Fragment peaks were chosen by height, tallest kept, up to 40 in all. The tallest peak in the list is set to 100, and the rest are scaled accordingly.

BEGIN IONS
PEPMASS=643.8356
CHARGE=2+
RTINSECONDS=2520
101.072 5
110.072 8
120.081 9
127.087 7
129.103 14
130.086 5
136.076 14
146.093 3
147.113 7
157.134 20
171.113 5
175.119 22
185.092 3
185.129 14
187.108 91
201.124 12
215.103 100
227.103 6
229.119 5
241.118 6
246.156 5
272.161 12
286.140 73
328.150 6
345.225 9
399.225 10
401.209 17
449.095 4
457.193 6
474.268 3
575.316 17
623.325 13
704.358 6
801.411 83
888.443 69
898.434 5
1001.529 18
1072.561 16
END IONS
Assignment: DVALSPETEVAR
Conf.: confident
Other contenders: -
Formula: C54H91N15O21
Theoretical neutral mass: 1285.6514 Da
Error: +4.1 ppm
Share of listed intensity explained: 86%
Source protein: Microtubule-associated protein (MAP4, A0A3Q2LJQ0)
Taxon: Equus caballus
Neutral mass: 1285.657 Da
Assigned peaks: b2 at 215.10, a2 at 187.11, y7 at 801.41, b3 at 286.14, y8 at 888.44, y1 at 175.12, internal AL-CO at 157.13, y9 at 1001.53, y7(2+) at 401.21, y5 at 575.32, y10 at 1072.56, internal AL at 185.13, internal LS at 201.12, internal ALS at 272.16, b4 at 399.23, y3 at 345.23, internal PET at 328.15, internal PETE at 457.19, internal PE at 227.10, y6 at 704.36, y2 at 246.16, internal VA at 171.11, internal EV at 229.12, y4 at 474.27, internal SP at 185.09

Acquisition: Derived from Equus caballus. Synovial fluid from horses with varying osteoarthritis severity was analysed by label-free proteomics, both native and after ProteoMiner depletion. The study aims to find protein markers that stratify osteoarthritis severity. Sample details: material: synovial fluid; extract: ProteoMiner depleted. Digested with trypsin. The instrument in this experiment was Q Exactive.